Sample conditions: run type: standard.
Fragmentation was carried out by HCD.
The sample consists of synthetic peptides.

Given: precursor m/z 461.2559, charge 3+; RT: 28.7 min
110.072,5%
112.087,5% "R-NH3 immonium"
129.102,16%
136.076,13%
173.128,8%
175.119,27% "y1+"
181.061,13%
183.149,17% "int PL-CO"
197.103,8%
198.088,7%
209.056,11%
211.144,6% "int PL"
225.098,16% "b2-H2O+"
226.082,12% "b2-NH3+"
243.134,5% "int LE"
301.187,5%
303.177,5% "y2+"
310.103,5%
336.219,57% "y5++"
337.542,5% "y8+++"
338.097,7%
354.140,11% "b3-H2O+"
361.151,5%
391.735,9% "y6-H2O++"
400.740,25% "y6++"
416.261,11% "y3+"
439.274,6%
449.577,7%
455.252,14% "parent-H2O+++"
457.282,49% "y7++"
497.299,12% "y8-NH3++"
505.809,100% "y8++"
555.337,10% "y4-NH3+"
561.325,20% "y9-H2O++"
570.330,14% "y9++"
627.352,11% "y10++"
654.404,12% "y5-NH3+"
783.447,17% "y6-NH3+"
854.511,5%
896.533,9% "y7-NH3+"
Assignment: QNEPLEVRLQR, probability 0.99
Modifications: none; Chemical formula: C58H100N20O19; Monoisotopic mass: 1380.7474 Da; Intensity explained: 80%; Cleavages seen: 9 of 10; Observed mass: 1380.746 Da